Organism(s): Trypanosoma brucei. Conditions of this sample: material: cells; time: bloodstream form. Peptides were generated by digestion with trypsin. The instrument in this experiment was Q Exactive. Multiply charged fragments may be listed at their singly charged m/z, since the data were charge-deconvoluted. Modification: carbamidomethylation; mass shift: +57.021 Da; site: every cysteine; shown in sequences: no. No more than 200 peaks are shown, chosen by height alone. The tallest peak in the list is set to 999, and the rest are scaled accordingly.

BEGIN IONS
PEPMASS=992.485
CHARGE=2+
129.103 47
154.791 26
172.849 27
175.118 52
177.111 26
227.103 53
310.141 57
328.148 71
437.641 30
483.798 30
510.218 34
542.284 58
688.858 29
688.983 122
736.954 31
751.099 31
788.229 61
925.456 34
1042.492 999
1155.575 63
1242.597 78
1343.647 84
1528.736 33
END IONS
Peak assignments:
- 175.118: y1
- 227.103: internal PE
- 310.141: internal PET-H2O
- 328.148: internal PET
- 510.218: b5-H2O
- 542.284: internal PETLT
- 1042.492: y9
- 1155.575: y10
- 1242.597: y11
- 1343.647: y12
Possible identities:
1. EAPETLTSLPANAEEQQR 0.90
Mods: none
Molecular formula: C82H134N24O33
Calculated monoisotopic mass: 1982.9545 Da
Source protein: C3H1-type domain-containing protein (Tb09.211.1070, Q38E49)
Protein's organism: Trypanosoma brucei
Neutral mass: 1982.955 Da
Residues the ladder does not order: E1-L6, P10-Q17